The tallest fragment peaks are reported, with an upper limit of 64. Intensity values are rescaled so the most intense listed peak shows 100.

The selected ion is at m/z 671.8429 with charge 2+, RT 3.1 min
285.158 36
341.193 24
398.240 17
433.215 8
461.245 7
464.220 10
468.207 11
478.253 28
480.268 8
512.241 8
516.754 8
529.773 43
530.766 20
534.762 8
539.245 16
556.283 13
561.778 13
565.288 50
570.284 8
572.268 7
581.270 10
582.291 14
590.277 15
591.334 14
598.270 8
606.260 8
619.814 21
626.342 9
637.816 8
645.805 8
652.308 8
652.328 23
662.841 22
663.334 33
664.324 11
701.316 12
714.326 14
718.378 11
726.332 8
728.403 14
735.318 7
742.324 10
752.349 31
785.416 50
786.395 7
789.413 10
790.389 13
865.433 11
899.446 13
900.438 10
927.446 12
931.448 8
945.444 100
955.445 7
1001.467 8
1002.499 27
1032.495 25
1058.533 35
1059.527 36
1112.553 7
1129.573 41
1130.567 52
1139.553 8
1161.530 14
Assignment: NVAIC(cam)GHLHHGK
P(correct): 99%
Not ruled out: none close
Modifications: carbamidomethylation on C5; Precursor mass error: -0.9 ppm; Bonds covered: 9 of 11; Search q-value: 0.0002
Peak annotations:
285.158 36 b3
341.193 24 y3
398.240 17 b4
433.215 8 b8(2+)
461.245 7 ?
464.220 10 ?
468.207 11 ?
478.253 28 y4
480.268 8 ?
512.241 8 ?
516.754 8 ?
529.773 43 y9(2+)
530.766 20 ?
534.762 8 ?
539.245 16 ?
556.283 13 ?
561.778 13 ?
565.288 50 y10(2+)
570.284 8 b10(2+)
572.268 7 ?
581.270 10 ?
582.291 14 ?
590.277 15 b11-NH3(2+)
591.334 14 y5
598.270 8 b6-NH3
606.260 8 ?
619.814 21 ?
626.342 9 ?
637.816 8 ?
645.805 8 ?
652.308 8 ?
652.328 23 ?
662.841 22 parent-H2O(2+)
663.334 33 parent-NH3(2+)
664.324 11 ?
701.316 12 ?
714.326 14 ?
718.378 11 ?
726.332 8 ?
728.403 14 y6
735.318 7 b7-NH3
742.324 10 ?
752.349 31 b7
785.416 50 y7
786.395 7 ?
789.413 10 ?
790.389 13 ?
865.433 11 b8
899.446 13 ?
900.438 10 ?
927.446 12 ?
931.448 8 ?
945.444 100 y8
955.445 7 ?
1001.467 8 ?
1002.499 27 b9
1032.495 25 ?
1058.533 35 y9
1059.527 36 ?
1112.553 7 y10-NH3
1129.573 41 y10
1130.567 52 y10 isotope
1139.553 8 b10
1161.530 14 ?

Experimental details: Organism(s): Adineta vaga. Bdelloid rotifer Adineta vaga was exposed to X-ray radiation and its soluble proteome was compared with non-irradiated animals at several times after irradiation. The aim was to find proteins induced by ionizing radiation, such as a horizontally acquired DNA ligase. Conditions of this sample: material: whole animal soluble protein extract. Peptides were produced with trypsin as the protease. What were the spectra measured on? timsTOF Pro.